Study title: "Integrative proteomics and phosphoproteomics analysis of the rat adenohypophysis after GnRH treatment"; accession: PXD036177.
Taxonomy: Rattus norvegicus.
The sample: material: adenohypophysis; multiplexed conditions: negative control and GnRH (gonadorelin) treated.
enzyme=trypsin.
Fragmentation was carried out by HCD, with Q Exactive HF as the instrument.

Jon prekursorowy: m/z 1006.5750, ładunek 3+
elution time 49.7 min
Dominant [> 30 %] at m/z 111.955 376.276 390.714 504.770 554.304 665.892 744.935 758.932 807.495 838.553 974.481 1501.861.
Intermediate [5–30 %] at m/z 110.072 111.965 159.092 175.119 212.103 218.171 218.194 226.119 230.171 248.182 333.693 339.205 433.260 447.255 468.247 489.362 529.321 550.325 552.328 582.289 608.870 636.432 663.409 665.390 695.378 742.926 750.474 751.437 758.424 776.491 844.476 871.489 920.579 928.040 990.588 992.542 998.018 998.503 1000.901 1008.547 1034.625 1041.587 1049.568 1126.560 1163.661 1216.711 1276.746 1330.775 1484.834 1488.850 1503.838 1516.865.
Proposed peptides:
- [+229.1629]-K[+229.1629]VNESSLNWPQLENIGNFIK[+229.1629] 99%
Molecular formula: C129[13C]12H224N31[15N]3O38
Calculated mass: 3016.6954 Da
Backbone bonds with an ion: 13 of 19
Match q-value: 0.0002
Observed mass: 3016.703 Da
Stretches of unproven order: K1-S6, P10-Q11
What each peak is:
  665.89 b8++
  807.50 y5+
  758.93 b9++
  376.28 y1+
  1501.86 y11+
  1330.78 b8+
  1516.87 b9+
  751.44 y11++
  1163.66 y8+
  871.49 b11++
  1034.63 y7+
  226.12 int. PQ
  489.36 y2+
  230.17 intact tag
  920.58 y6+
  608.87 b7++
  636.43 y3+
  159.09 W immonium
  1276.75 y9+
  750.47 y4+
  992.54 b13++
  844.48 y12++
  928.04 b12++
  1000.90 parent-NH3+++
  552.33 b6++
  1049.57 b14++
  582.29 int. PQLEN
  339.21 int. PQL
  468.25 int. PQLE
  695.38 int. PQLENI
  742.93 y11-NH3++
  1484.83 y11-NH3+